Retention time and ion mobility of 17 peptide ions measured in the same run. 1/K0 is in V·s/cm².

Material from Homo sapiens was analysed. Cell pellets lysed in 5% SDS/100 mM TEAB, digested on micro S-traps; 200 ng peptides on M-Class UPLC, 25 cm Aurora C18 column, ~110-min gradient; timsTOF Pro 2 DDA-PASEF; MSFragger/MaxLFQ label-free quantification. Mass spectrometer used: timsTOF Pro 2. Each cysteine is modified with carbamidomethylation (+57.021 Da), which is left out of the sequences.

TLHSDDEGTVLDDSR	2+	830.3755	45.2	1.034
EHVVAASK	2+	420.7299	10.9	0.739
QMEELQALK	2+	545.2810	56.7	0.849
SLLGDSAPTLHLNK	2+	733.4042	70.9	1.010
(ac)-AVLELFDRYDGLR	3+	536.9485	89.9	0.787
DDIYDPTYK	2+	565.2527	55.5	0.862
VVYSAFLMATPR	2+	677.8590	88.7	1.009
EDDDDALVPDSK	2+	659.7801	49.3	0.903
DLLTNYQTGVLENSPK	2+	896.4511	87.7	1.081
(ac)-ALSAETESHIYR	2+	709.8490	64.0	0.995
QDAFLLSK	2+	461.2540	57.8	0.793
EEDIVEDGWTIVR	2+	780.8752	92.3	1.000
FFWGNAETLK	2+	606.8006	84.0	0.894
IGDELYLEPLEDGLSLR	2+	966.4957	107.0	1.153
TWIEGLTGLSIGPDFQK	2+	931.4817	105.9	1.111
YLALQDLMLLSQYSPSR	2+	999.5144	110.2	1.167
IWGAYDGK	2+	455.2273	49.8	0.791